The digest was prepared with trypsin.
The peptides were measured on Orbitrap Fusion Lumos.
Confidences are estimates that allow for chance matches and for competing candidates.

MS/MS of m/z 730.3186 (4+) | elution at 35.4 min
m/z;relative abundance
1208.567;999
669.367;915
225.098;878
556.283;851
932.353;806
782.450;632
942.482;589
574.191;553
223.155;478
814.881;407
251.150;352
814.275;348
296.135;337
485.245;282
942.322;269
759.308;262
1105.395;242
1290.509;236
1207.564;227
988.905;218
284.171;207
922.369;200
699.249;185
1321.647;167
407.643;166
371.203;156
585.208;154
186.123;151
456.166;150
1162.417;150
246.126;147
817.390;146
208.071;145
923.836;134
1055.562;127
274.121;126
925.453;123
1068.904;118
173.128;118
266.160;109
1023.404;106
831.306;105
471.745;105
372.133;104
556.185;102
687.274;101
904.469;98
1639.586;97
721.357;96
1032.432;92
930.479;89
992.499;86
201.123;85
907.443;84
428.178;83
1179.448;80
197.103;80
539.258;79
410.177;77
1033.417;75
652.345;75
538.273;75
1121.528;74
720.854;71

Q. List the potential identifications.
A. {"SHAC[Carbamidomethyl]ENDQYGKPGGC[Carbamidomethyl]SDIC[Carbamidomethyl]LLANSHK": "secure"}

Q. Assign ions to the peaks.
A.
ion	m/z
int. GK	186.123
a_2	197.103
b_2	225.098
int. IC[Carbamidomethyl]-CO	246.126
y_2-H2O	266.160
int. IC[Carbamidomethyl]	274.121
y_2	284.171
b_3	296.135
y_3	371.203
int. PGGC[Carbamidomethyl]	372.133
b_7^2+	407.643
int. ANSH	410.177
b_4	456.166
y_8^2+	471.745
y_4	485.245
y_5-H2O	538.273
y_5-NH3	539.258
y_5	556.283
int. PGGC[Carbamidomethyl]SD	574.191
b_5	585.208
y_6-NH3	652.345
y_6	669.367
b_6	699.249
y_7	782.450
b_7	814.275
y_15^2+	814.881
y_17^2+	907.443
b_17-NH3^2+	923.836
y_8-NH3	925.453
b_17^2+	932.353
y_8	942.482
b_18^2+	988.905
y_9	1055.562
b_19^2+	1068.904
b_9	1105.395
b_10	1162.417
b_11	1290.509